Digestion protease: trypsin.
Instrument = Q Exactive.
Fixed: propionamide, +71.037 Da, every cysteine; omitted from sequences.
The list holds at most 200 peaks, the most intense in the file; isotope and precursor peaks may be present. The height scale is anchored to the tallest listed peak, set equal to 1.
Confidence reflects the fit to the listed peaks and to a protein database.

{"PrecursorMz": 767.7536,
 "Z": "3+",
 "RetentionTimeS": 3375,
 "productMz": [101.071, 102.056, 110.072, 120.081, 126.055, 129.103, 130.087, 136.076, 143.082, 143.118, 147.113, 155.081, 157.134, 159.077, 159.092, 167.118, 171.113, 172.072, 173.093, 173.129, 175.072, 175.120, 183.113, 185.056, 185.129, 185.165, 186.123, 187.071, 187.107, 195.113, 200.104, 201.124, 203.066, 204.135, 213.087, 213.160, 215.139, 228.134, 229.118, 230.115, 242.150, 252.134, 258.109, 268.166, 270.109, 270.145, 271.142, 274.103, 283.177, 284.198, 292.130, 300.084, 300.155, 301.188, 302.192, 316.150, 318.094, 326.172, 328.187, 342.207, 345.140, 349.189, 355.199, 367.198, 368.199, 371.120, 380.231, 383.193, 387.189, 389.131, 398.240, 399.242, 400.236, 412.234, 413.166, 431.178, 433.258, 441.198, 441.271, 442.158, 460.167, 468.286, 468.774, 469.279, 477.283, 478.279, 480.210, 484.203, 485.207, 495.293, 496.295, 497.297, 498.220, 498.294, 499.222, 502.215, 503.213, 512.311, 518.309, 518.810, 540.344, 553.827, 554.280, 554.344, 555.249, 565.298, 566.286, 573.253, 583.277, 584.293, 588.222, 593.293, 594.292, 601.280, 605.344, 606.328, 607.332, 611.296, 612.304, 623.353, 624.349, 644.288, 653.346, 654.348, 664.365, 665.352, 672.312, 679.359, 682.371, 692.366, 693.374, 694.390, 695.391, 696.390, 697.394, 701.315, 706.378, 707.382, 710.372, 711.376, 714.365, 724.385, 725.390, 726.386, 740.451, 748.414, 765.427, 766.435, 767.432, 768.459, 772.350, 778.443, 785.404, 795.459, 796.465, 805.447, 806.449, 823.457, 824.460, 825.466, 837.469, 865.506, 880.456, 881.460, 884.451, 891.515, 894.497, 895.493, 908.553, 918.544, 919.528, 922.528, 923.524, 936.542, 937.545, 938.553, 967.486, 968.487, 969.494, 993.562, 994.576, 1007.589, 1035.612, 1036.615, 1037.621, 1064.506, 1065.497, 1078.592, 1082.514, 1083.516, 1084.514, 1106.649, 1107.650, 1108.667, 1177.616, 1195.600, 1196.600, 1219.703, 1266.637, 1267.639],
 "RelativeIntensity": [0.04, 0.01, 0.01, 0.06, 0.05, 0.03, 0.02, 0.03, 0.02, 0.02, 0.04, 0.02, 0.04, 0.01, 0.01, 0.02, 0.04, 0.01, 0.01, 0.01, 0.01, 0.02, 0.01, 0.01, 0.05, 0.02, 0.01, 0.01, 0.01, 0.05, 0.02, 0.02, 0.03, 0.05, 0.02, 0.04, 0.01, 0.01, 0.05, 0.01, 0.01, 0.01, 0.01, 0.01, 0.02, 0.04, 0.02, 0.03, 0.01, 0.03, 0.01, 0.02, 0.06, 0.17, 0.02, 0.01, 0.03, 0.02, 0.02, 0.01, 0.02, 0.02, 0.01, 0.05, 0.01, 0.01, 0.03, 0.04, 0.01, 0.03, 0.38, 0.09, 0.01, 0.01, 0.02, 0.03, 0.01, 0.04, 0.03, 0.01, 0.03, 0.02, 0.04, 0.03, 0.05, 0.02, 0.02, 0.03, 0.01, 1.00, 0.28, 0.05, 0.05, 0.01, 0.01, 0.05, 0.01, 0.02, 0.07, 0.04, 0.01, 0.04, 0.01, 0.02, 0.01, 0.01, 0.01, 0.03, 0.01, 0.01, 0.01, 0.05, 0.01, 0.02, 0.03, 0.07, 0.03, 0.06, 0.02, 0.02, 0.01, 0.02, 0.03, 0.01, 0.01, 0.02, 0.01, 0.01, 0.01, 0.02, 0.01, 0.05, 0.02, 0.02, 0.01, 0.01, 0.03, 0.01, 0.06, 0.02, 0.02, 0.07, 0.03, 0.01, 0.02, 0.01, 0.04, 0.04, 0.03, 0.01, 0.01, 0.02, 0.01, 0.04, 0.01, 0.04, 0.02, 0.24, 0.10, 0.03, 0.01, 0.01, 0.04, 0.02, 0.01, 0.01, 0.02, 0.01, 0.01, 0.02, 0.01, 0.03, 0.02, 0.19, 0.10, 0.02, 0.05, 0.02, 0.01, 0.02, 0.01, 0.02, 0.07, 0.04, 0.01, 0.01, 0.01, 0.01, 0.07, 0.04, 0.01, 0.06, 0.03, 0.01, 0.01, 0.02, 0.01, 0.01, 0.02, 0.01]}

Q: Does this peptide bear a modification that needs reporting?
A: No, nothing to report.

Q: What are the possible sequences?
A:
1) LGPDLDLVIVALDSDAAQPPPGK - 95%

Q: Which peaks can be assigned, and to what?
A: immonium Q at 101.071, y1-18 at 129.103, y1-17 at 130.087, internal-AA at 143.082, a2 at 143.118, y1 at 147.113, internal-GP at 155.081, internal-AL-28 at 157.134, internal-DA-28 at 159.077, internal-PP-28 at 167.118, b2 at 171.113, internal-DS-28 at 175.072, internal-DS-18 at 185.056, internal-AL at 185.129, internal-LV-28 at 185.165, y2-18 at 186.123, internal-DA at 187.071, y2-17 at 187.107, internal-PP at 195.113, internal-AQ at 200.104, internal-DL-28 at 201.124, internal-DS at 203.066, y2 at 204.135, internal-PD at 213.087, internal-LV at 213.160, internal-DL at 229.118, internal-PPG at 252.134, internal-DAA at 258.109, b3 at 268.166, internal-GPD at 270.109, internal-AAQ at 271.142, internal-SDA at 274.103, y3-18 at 283.177, internal-IVA at 284.198, internal-DSD-18 at 300.084, internal-ALD at 300.155, y3 at 301.188, y3 iso1 at 302.192, internal-LDS at 316.150, internal-DSD at 318.094, internal-PDL at 326.172, internal-DLV at 328.187, internal-SDAA at 345.140, internal-PPPG at 349.189, a4 at 355.199, y4-18 at 380.231, b4 at 383.193, internal-ALDS at 387.189, internal-DSDA at 389.131, y4 at 398.240, y4 iso1 at 399.242, internal-LDSD at 431.178, internal-PDLD at 441.198, internal-LDLV at 441.271, y5 at 495.293, y5 iso1 at 496.295, y5 iso2 at 497.297, internal-PDLDL at 554.280, b6-18 at 593.293, b6-18 iso1 at 594.292, y6-17 at 606.328, y6-17 iso1 at 607.332, y6 at 623.353, y7 at 694.390, y7 iso1 at 695.391, a7 at 696.390, a7 iso1 at 697.394, b7-18 at 706.378, b7-18 iso1 at 707.382, b7 at 724.385, b7 iso1 at 725.390, y8 at 765.427, y8 iso1 at 766.435, y8 iso2 at 767.432, a8 at 795.459, a8 iso1 at 796.465, b8-18 at 805.447, b8-18 iso1 at 806.449, b8 at 823.457, b8 iso1 at 824.460, b8 iso2 at 825.466, y17-17(2+) at 837.469, y9 at 880.456, y9 iso1 at 881.460, a9 at 908.553, b9 at 936.542, b9 iso1 at 937.545, b9 iso2 at 938.553, y10 at 967.486, y10 iso1 at 968.487, y10 iso2 at 969.494, b10 at 1035.612, b10 iso1 at 1036.615, b10 iso2 at 1037.621, y11-18 at 1064.506, y11 at 1082.514, y11 iso1 at 1083.516, y11 iso2 at 1084.514, b11 at 1106.649, b11 iso1 at 1107.650, y12 at 1195.600, y12 iso1 at 1196.600, y13 at 1266.637, y13 iso1 at 1267.639

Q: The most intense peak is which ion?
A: m/z 495.293, ion y5, the last 5 residues (PPPGK), charge 1+.

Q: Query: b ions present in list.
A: b2, b3, b4, b7, b8, b9, b10 and b11.